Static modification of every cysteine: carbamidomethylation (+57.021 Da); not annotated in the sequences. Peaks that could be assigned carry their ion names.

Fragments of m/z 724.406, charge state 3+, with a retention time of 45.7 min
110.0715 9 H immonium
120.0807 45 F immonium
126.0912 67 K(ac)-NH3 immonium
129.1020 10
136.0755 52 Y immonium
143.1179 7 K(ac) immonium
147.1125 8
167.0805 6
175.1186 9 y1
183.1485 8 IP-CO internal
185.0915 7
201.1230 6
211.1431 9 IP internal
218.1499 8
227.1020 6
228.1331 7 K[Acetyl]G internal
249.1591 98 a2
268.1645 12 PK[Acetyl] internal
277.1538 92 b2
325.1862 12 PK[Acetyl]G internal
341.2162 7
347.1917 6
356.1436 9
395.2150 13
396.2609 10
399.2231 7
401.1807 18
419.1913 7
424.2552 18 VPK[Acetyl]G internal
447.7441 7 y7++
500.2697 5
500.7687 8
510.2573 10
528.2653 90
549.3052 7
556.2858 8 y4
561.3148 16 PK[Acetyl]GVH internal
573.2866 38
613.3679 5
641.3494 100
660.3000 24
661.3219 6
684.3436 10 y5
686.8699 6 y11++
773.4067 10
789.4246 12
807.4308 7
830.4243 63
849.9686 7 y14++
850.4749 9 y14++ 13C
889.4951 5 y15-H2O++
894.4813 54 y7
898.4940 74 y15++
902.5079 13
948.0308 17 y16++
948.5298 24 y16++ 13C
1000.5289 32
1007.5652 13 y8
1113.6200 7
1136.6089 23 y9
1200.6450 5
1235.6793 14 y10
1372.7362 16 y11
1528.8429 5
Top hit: IYVPK[Acetyl]GVHVEIPLQAYFR
Posterior probability: 99%
Modified residues: acetylation on K5; Calculated monoisotopic mass: 2170.1939 Da; Share of listed intensity explained: 56%; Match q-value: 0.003; Protein: Fe-S cluster assembly protein SufB (SCO1925, Q9XAD1); Position in protein: 194-211; Observed mass: 2170.196 Da; Termini: one end was not made by the enzyme

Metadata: Organism: Streptomyces coelicolor. Recorded for this sample: strain: M145; material: mycelium cells; medium: TSB with 50 mM glucose; time: log phase, 2 days. The digestion used trypsin. Acquisition details: instrument Q Exactive HF-X, fragmentation HCD.